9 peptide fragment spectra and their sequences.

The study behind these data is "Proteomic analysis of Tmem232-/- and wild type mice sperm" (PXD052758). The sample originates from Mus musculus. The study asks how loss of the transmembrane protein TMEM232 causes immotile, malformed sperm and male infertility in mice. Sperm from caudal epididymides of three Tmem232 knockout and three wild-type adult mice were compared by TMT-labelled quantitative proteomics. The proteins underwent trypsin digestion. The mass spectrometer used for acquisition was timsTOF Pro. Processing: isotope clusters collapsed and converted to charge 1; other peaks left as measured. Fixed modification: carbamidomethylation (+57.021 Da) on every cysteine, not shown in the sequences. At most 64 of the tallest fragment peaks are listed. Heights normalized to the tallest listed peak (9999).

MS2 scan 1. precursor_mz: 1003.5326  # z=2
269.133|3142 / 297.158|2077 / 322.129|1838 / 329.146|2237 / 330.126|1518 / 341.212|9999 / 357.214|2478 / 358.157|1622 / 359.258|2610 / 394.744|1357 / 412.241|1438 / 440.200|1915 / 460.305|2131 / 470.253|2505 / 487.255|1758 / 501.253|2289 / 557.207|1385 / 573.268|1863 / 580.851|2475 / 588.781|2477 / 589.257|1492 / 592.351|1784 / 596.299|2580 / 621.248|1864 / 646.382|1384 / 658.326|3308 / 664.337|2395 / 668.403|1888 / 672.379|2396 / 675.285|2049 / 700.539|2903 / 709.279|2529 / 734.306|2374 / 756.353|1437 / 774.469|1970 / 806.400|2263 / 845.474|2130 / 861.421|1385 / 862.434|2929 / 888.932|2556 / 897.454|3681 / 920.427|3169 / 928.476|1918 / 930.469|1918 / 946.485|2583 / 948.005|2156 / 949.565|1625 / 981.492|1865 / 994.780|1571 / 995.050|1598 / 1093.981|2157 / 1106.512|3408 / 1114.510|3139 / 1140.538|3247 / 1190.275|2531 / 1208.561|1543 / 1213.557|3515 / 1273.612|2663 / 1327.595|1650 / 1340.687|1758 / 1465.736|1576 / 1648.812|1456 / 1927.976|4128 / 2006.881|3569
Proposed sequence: IVQAEEYLSQAQWTVLK
Assignment confidence: 90%
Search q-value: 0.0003
Labelled peaks: y3 (359.26), y4 (460.31), y5 (646.38), y7 (845.47), y12 (1465.74), b3 (341.21), y15-NH3++ (888.93)

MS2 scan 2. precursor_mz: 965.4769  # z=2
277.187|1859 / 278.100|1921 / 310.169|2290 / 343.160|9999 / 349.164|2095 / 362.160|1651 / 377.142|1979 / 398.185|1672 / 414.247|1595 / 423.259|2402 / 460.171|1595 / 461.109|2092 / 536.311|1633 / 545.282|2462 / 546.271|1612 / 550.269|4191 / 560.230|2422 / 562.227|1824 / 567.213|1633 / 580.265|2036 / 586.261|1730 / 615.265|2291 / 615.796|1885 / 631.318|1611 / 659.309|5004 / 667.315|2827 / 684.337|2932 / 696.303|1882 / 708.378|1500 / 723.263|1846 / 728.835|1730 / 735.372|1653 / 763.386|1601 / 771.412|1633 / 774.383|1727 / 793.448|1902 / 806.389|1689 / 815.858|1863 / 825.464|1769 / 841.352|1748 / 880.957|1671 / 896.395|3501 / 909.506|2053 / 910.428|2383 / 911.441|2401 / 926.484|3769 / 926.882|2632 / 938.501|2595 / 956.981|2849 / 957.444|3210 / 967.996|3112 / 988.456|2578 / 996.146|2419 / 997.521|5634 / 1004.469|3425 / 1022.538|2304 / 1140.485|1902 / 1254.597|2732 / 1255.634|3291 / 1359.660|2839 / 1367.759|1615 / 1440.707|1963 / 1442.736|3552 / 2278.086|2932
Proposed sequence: NDLFSVEQASDTTVLYK
Assignment confidence: 90%
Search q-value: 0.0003
Labelled peaks: y3 (423.26), y8 (926.48), y9 (997.52), y11 (1254.60), y13 (1440.71), b3 (343.16), b9 (1004.47), b5-NH3 (560.23), b6-NH3 (659.31)

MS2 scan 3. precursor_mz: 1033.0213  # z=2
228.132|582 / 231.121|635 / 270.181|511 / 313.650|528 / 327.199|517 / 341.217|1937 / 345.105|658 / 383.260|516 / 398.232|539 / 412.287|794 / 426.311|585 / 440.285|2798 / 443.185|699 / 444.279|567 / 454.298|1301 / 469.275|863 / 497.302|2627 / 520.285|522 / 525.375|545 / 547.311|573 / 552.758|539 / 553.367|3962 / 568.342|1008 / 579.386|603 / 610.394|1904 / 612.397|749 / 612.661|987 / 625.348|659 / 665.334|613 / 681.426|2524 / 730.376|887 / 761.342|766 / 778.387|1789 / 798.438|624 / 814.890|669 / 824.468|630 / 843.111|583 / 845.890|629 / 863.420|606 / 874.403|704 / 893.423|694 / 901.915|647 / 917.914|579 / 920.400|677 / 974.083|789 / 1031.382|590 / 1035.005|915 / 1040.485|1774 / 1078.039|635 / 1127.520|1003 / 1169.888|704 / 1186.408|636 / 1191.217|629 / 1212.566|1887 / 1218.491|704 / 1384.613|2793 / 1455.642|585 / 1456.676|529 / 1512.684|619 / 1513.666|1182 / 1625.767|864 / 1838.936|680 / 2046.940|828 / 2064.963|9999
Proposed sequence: GAVIVLGAGDTAFDCATSALR
Assignment confidence: 99%
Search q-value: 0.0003
Labelled peaks: y5 (547.31), y7 (778.39), y8 (893.42), y9 (1040.49), y11 (1212.57), y13 (1384.61), y14 (1455.64), y15 (1512.68), y16 (1625.77), b3 (228.13), b4 (341.22), b5 (440.29), b6 (553.37), b7 (610.39), b8 (681.43), a6 (525.38), internal VLG (270.18)

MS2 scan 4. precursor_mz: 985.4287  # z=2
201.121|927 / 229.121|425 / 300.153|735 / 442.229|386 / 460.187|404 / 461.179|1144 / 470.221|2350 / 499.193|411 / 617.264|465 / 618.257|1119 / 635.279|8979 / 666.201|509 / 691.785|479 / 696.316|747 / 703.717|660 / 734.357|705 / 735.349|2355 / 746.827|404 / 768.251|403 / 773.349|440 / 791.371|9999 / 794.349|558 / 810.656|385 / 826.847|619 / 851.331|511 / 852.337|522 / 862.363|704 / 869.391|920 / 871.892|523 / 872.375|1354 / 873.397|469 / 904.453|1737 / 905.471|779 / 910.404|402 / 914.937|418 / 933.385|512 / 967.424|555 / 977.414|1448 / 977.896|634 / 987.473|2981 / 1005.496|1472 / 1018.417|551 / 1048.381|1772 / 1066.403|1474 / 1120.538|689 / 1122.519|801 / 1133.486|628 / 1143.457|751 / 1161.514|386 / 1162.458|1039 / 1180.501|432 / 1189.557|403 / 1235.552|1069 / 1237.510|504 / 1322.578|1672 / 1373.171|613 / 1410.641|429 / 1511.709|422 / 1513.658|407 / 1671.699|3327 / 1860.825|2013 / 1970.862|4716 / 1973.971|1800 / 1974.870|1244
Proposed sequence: DLACTSSDDTIGVCNDVK
Assignment confidence: 99%
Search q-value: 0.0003
Labelled peaks: y5 (635.28), y6 (734.36), y7 (791.37), y8 (904.45), y9 (1005.50), y10 (1120.54), y11 (1235.55), y12 (1322.58), b2 (229.12), b3 (300.15), b4 (460.19), b10 (1066.40), y5-H2O (617.26), y5-NH3 (618.26), y7-H2O (773.35), y13-H2O++ (696.32), y14-H2O++ (746.83), y15-H2O++ (826.85), y16-H2O++ (862.36), b10-H2O (1048.38), a2 (201.12)

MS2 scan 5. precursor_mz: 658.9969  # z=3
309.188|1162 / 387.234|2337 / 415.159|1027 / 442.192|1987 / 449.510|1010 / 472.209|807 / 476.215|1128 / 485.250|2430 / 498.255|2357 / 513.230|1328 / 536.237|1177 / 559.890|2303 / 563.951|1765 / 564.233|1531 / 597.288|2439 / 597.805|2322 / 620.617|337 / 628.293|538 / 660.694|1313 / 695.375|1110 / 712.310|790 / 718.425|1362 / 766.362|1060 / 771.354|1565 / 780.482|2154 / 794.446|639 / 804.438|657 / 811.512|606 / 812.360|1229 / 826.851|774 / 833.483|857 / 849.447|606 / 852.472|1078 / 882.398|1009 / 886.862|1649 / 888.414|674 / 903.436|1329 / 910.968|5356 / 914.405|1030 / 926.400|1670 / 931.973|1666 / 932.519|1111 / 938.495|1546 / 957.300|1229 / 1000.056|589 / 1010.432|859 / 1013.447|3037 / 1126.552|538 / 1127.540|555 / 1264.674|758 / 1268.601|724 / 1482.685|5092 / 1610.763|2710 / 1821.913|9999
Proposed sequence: GPPLKPQMISDVDFTSDK
Assignment confidence: 90%
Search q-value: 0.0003
Labelled peaks: y5 (597.29), y6 (712.31), y8 (926.40), y9 (1013.45), y13 (1482.69), y14 (1610.76), y16++ (910.97), b7 (718.43)

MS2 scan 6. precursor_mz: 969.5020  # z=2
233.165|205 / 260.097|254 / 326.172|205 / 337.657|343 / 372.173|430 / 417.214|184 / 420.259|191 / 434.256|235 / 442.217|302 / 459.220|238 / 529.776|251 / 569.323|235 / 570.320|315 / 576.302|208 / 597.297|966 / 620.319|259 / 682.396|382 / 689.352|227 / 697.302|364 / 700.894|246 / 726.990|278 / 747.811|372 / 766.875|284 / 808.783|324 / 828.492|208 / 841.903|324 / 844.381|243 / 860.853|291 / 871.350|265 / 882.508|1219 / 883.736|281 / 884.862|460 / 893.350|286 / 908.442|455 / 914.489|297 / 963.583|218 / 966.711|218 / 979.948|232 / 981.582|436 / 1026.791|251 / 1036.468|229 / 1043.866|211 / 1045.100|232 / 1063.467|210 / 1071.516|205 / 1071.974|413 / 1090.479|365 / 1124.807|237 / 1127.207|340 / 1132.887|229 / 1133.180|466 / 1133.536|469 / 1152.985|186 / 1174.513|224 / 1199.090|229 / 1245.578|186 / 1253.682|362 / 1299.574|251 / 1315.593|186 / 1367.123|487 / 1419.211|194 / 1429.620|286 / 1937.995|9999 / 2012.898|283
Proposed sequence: VRPEDPVDFLAEYLFK
Assignment confidence: 90%
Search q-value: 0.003
Labelled peaks: y4 (570.32), y14++ (841.90), b5 (597.30), b8 (908.44), b11++ (620.32), prec (1938.00)

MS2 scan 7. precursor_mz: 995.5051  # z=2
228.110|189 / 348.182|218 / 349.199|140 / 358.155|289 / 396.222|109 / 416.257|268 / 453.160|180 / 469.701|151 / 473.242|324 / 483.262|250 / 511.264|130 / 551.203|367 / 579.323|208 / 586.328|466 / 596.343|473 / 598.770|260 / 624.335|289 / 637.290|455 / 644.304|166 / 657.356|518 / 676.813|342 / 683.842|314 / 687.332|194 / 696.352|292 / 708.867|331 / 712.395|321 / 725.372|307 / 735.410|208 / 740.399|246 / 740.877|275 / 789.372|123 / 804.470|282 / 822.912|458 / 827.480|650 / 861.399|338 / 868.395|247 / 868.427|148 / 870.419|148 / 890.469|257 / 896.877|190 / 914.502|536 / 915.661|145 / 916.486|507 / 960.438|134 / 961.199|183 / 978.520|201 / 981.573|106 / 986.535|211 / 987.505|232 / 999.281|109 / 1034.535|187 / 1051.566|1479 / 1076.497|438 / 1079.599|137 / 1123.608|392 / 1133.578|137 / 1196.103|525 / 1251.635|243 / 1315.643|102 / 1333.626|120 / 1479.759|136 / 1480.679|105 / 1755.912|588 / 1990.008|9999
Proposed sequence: AYLYLDEAHSIGALGPSGR
Assignment confidence: 99%
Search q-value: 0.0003
Labelled peaks: y5 (473.24), y6 (586.33), y7 (657.36), y9 (827.48), y10 (914.50), y11 (1051.57), y13 (1251.64), y14++ (683.84), y15 (1479.76), y17 (1755.91), b4 (511.26), b5 (624.34), b7 (868.40), b9 (1076.50), b12 (1333.63), y11-NH3 (1034.54), b12-H2O (1315.64), a5 (596.34)

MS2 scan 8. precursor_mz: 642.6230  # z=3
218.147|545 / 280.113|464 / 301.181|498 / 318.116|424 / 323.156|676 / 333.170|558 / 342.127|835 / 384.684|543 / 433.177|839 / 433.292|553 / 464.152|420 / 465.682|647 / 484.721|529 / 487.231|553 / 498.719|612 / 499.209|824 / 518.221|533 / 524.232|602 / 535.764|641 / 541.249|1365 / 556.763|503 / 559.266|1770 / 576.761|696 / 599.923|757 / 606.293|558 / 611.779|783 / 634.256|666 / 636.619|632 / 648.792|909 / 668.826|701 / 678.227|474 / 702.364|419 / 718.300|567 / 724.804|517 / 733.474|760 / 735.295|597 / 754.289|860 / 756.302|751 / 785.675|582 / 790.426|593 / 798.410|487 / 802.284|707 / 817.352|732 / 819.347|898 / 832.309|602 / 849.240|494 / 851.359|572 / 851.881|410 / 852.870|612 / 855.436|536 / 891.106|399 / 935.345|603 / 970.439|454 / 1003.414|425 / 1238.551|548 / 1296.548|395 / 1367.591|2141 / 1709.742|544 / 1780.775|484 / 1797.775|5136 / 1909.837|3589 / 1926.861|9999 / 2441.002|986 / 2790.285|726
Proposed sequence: KPMSWHDNLEEPEDAK
Assignment confidence: 99%
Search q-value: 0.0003
Labelled peaks: y2 (218.15), y3 (333.17), y5 (559.27), y7 (817.35), y11 (1296.55), y11++ (648.79), y15 (1797.78), y15+++ (599.92), b8++ (498.72), b10 (1238.55), b11 (1367.59), y5-H2O (541.25), b7-NH3++ (433.18), prec-H2O+++ (636.62), internal PED (342.13), internal PMSWHD (754.29)

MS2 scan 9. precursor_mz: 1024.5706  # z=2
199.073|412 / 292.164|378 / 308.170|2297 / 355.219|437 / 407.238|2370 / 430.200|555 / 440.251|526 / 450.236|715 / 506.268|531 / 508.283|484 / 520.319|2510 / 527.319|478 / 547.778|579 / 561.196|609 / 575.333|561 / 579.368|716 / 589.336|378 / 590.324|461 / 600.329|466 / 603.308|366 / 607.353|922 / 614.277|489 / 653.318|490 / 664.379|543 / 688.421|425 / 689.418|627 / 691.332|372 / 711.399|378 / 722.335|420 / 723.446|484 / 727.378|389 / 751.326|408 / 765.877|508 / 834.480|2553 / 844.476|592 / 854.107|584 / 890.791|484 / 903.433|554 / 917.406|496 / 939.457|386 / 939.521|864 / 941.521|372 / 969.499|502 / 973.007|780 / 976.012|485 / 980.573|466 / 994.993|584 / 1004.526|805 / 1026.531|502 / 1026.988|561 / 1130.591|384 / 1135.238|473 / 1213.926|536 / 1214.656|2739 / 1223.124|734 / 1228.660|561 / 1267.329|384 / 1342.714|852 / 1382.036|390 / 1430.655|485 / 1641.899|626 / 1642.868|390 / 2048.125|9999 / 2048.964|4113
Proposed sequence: AVHVLSVQPLCLENLSLR
Assignment confidence: 99%
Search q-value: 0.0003
Labelled peaks: y7 (844.48), y8 (1004.53), y10 (1214.66), y11 (1342.71), y14 (1641.90), y16++ (939.52), b3 (308.17), b4 (407.24), b5 (520.32), b6 (607.35), b8 (834.48), b6-H2O (589.34), b7-H2O (688.42), prec (2048.13)